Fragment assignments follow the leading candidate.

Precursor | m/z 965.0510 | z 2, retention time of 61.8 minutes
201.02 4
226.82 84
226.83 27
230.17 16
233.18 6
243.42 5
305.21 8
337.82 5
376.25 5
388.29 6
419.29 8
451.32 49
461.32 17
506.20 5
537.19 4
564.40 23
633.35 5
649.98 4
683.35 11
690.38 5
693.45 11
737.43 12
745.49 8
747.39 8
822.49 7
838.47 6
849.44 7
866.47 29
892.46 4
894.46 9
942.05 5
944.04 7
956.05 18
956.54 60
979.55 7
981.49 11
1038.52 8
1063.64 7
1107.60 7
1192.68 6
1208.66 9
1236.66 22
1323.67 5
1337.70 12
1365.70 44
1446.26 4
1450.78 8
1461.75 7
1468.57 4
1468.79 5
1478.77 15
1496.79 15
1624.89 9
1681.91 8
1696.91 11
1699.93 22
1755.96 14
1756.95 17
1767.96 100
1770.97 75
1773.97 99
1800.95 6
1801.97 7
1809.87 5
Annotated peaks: [(956.54, "parent-NH3++"), (451.32, "y1"), (1365.70, "b8"), (866.47, "b4"), (564.40, "y2"), (1236.66, "b7"), (956.05, "parent-H2O++"), (461.32, "b1"), (1478.77, "b9"), (1337.70, "a8"), (737.43, "b3"), (683.35, "b8++"), (693.45, "y3"), (1208.66, "a7"), (1450.78, "y9-H2O"), (305.21, "tag ion"), (1063.64, "y6"), (1107.60, "b6"), (849.44, "b4-NH3"), (822.49, "y4"), (979.55, "b5"), (1461.75, "b9-NH3"), (838.47, "a4"), (1192.68, "y7"), (1468.79, "y9")]
Rank 1: [+304.2071]-RFEEIQEEIK[+304.2071] (99%)
Modifications: a TMTpro tag on the N-terminus and a TMTpro tag on K10
Precursor error: +0.5 ppm
Bond coverage: 8 of 9
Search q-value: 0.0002
Taxon: Bdellovibrio bacteriovorus
Measured neutral mass: 1928.087 Da
Order not fixed by the main ion series: F2-E3

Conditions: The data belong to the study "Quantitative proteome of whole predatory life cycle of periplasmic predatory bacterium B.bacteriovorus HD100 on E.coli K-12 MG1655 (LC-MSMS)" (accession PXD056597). The material is from Bdellovibrio bacteriovorus HD100. Experimental condition: strain: HD100 and K-12 MG1655; material: cell pellet; genotype: wild type; medium: Ca/HEPES buffer. Proteins were digested with trypsin. Spectra from Orbitrap Fusion Lumos.